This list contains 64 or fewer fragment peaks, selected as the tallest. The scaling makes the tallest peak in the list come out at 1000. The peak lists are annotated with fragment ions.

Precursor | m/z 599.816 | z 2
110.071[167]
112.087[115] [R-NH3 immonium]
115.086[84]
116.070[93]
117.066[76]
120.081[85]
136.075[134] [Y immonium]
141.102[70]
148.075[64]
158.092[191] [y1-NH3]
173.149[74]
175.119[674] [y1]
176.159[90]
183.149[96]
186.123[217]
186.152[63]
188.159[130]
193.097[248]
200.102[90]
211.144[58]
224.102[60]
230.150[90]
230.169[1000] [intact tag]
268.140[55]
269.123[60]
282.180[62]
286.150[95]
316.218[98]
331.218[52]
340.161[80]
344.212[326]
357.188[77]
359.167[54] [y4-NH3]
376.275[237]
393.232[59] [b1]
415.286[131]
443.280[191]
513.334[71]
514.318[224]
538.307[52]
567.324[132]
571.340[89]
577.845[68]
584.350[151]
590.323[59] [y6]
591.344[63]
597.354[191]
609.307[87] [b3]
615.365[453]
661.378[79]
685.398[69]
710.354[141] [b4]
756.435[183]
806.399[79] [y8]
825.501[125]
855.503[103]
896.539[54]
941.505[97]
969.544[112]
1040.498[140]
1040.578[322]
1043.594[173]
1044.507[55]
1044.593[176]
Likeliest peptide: [+229.1629]-YSQ[+0.9840]TIGGSR
P(correct): 98%
Molecular formula: C48[13C]4H84N13[15N]O18
Monoisotopic mass: 1197.6193 Da
Intensity explained: 29%
Bonds covered: 4 of 8
Source protein: Large ribosomal subunit protein eL15 (RpL15, O17445)
Taxon: Drosophila melanogaster
Precursor neutral mass: 1197.617 Da
Order not fixed by the main ion series: S2-Q3, I5-S8

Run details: Organism: Drosophila melanogaster. Proteolysis: trypsin. MS2 spectra: HCD, acquired on Orbitrap Fusion.